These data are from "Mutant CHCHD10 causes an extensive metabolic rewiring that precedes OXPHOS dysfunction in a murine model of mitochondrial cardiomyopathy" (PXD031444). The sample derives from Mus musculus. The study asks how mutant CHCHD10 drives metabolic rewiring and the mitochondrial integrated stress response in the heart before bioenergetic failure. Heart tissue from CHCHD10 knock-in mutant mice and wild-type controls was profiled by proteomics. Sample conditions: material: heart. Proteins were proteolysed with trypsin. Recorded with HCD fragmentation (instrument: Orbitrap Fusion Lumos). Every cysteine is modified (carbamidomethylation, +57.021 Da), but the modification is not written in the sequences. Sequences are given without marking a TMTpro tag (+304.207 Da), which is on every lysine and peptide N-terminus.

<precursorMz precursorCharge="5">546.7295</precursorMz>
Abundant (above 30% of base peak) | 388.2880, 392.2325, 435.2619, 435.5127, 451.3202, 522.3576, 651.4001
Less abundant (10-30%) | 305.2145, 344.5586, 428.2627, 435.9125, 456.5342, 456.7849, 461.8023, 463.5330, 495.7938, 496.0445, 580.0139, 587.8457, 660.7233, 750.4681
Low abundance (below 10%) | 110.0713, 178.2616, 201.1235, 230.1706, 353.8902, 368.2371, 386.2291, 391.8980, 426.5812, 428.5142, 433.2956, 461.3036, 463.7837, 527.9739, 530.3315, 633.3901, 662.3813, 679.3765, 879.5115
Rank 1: QKGHDMKIEVEAK
Match confidence: 99%
Modifications: only the fixed ones
Calculated mass: 2728.6052 Da
Mass error: +2.2 ppm
Explained intensity: 54%
Cleavages seen: 11 of 12
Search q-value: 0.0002
Species: Mus musculus
Stretches of unproven order: Q1-K2
Peaks accounted for: y1 (451.32), y2 (522.36), y3 (651.40), y4 (750.47), y5 (879.51), b2^2+ (433.30), b3^2+ (461.80), b4^2+ (530.33), b4^3+ (353.89), b5^2+ (587.85), b5^3+ (392.23), b6^3+ (435.91), b7^3+ (580.01), b9^3+ (660.72), y3-H2O (633.39), int. DMK (679.38), immonium H (110.07), intact tag (305.21)